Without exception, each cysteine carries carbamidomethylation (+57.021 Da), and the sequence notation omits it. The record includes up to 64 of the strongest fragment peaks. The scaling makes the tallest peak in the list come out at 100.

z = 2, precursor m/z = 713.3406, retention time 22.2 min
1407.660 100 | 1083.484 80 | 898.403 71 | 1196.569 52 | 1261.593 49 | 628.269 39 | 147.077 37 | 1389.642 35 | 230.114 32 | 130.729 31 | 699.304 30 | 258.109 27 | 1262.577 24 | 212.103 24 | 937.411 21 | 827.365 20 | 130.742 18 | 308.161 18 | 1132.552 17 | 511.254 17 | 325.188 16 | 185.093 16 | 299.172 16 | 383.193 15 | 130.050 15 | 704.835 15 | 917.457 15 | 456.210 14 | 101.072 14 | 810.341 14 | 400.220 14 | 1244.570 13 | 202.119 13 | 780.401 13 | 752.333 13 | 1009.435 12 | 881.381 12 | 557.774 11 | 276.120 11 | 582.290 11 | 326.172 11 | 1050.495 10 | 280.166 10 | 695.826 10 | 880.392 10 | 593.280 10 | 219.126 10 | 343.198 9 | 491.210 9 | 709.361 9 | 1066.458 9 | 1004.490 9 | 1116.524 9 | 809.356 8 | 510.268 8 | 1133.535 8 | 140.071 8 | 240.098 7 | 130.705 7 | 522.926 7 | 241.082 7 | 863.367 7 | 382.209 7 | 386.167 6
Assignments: y1 +Q = 147.077; y2 +E = 276.120; y4 +SQ = 491.210; y5 +H = 628.269; y6 +A = 699.304; y7 +Q = 827.365; y8 +A = 898.403; y10 +GQ = 1083.484; y11 +L = 1196.569; b2 +QT = 230.114; b3 +L = 343.198; b4 +G = 400.220; y1-17 = 130.050; y2-18 = 258.109; y3-18 = 386.167; y7-18 = 809.356; y7-17 = 810.341; y8-18 = 880.392; y8-17 = 881.381; y9-17 = 1009.435; y10-17 = 1066.458; b2-18 = 212.103; b3-18 = 325.188; b3-17 = 326.172; b4-18 = 382.209; b4-17 = 383.193; b5-18 = 510.268; b5-17 = 511.254; b6-17 = 582.290; b7-18 = 709.361; b8-18 = 780.401; b9-18 = 917.457; b10-18 = 1004.490; b11-18 = 1132.552; b11-17 = 1133.535; b12-18 = 1261.593; b12-17 = 1262.577; a1 = 101.072; a2 = 202.119; int(LGQ) = 299.172
Best hit: QTLGQAQAHSQEQ (0.99)
Mods: none
Chemical formula: C57H92N20O23
Theoretical neutral mass: 1424.6644 Da
Error: +1.6 ppm
Taxon: Homo sapiens
Residues whose order the peaks leave open: Q1-T2, S10-Q11

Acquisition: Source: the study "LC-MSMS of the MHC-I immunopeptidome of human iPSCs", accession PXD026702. The sample was taken from Homo sapiens. The peptides were measured without protease digestion. The instrument was Q Exactive HF.